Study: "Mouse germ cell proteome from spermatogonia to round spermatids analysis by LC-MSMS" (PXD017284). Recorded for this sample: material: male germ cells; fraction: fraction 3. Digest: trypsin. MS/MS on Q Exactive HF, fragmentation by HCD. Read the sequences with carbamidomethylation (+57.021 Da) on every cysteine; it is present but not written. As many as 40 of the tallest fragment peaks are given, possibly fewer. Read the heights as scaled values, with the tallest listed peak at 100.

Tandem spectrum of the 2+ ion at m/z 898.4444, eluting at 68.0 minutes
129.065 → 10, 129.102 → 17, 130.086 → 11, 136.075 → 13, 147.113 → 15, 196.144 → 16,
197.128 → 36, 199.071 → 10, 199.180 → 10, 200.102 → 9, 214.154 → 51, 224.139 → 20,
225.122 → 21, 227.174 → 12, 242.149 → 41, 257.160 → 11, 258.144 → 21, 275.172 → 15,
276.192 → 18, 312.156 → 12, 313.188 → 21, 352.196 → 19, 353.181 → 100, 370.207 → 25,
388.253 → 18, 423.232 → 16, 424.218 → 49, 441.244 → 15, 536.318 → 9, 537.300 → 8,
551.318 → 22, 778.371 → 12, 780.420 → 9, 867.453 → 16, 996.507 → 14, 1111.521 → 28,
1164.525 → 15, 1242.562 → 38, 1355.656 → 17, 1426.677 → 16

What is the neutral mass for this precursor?
It comes to 1794.874 Da, via (m/z − 1.00728) × 2.

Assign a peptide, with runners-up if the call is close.
- QLQALMDESTQYLQK, 99%

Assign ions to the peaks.
b3-NH3 at 353.181 | a2 at 214.154 | b4-NH3 at 424.218 | b2 at 242.149 | y10 at 1242.562 | y9 at 1111.521 | b3 at 370.207 | y4 at 551.318 | b2-NH3 at 225.122 | y2-NH3 at 258.144 | int(LQA) at 313.188 | b2-H2O at 224.139 | b3-H2O at 352.196 | y3 at 388.253 | y1-H2O at 129.102 | y11 at 1355.656 | y7 at 867.453 | y12 at 1426.677 | b4-H2O at 423.232 | y2 at 275.172 | y1 at 147.113 | b4 at 441.244 | y8 at 996.507 | immonium Y at 136.075 | y1-NH3 at 130.086 | y2-H2O at 257.160 | int(QA) at 200.102 | b5-H2O at 536.318 | y6 at 780.420 | b5-NH3 at 537.300

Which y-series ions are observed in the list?
y1, y2, y3, y4, y6, y7, y8, y9, y10, y11 and y12.

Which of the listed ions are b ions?
b2, b3 and b4.

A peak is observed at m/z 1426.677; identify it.
m/z 1426.677 is labelled y12, which refers to the last 12 residues (ALMDESTQYLQK), charge 1+.

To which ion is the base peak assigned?
m/z 353.181, ion b3-NH3, the first 3 residues (QLQ), charge 1+ after loss of ammonia.